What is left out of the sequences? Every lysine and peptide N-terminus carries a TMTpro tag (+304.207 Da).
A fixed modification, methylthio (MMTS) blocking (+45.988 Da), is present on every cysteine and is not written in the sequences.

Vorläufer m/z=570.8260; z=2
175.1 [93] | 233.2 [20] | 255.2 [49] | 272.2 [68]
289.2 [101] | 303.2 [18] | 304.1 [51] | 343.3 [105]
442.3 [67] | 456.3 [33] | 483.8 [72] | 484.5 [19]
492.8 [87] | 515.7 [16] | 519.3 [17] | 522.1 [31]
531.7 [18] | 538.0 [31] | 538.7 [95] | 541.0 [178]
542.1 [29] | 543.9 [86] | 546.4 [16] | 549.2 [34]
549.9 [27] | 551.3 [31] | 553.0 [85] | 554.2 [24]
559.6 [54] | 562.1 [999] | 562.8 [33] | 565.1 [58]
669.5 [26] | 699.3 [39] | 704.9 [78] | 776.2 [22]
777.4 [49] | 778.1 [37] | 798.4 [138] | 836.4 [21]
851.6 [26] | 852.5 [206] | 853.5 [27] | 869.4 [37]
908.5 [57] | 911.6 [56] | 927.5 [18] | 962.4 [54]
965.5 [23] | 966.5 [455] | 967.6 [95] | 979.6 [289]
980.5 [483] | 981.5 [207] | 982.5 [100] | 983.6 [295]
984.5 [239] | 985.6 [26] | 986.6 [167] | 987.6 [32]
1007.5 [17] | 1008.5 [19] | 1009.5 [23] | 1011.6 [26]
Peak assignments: 175.1 y1, 255.2 y2-NH3, 272.2 y2, 343.3 y3, 442.3 b1, 562.1 precursor-H2O^2, 669.5 b3, 699.3 y6, 798.4 b4, 851.6 b5-H2O, 852.5 b5-NH3, 853.5 b5-NH3+i, 869.4 b5, 966.5 b6, 967.6 b6+i
Best hit: HVQEAPR
Probability: 98%
Chemical formula: C43[13C]7H82N14[15N]2O14; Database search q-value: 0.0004; Taxon: Homo sapiens

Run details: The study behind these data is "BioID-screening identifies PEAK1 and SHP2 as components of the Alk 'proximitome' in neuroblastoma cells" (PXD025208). The material is from Homo sapiens. The study used BioID proximity labelling to identify proteins near the receptor tyrosine kinase ALK in neuroblastoma cells. Cells expressing inducible ALK-BirA* fusions were stimulated with ALKAL ligands with or without the ALK inhibitor lorlatinib. Biotinylated proteins were pulled down and quantified by TMT multiplexing. Sample conditions: strain: neuroblastoma cell line expressing inducible ALK-BirA*; material: cells; extract: streptavidin pull-down of biotinylated proteins. The protease here was trypsin. The spectra come from Orbitrap Fusion Lumos, and fragmentation was by CID. Fragment m/z values are accurate only to about 0.5.